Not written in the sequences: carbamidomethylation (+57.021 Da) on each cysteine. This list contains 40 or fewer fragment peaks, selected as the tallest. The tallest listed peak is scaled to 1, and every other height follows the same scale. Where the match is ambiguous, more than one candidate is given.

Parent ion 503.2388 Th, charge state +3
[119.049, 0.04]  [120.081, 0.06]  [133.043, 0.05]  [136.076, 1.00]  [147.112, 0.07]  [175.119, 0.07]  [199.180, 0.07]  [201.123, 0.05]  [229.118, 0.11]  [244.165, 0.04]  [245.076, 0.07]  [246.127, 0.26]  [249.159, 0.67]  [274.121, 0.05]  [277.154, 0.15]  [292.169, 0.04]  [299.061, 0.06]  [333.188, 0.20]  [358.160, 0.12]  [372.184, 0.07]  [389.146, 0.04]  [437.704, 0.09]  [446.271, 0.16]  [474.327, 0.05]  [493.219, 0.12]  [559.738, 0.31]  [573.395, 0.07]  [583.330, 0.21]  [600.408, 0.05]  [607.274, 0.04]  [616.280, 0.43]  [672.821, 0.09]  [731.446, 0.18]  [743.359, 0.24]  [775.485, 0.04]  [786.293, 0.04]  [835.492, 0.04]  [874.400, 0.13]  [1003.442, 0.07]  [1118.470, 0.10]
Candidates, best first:
- YLLDEMCHLSAR (0.99)
Modifications: only the fixed ones; Mass error: -0.9 ppm; Explained intensity: 80%; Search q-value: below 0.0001; Source protein: Exuperantia RNAse H-like domain-containing protein (NEZAVI_LOCUS4535, A0A9P0EBZ6); Residues: 21-32; Species: Nezara viridula; Precursor neutral mass: 1506.695 Da; Order not fixed by the main ion series: S10-A11
Peak identities:
y1+ 175.119
y3+ 333.188
y4+ 446.271
y5+ 583.330
y5++ 292.169
y6+ 743.359
y6++ 372.184
y7+ 874.400
y7++ 437.704
y8+ 1003.442
y9+ 1118.470
y9++ 559.738
y10++ 616.280
y11++ 672.821
b2+ 277.154
y8-H2O++ 493.219
y10-H2O++ 607.274
a2+ 249.159
LS internal 201.123
LD internal 229.118
DE internal 245.076
LDE internal 358.160
imm(C(cam)) 133.043
imm(Y) 136.076

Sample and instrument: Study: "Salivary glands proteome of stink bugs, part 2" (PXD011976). The sample originates from Nezara viridula. Conditions of this sample: material: salivary glands; sex and stage: mature female; extract: soluble protein extract, trypsin digest. The proteins were cleaved with trypsin. Acquisition instrument: Q Exactive Plus.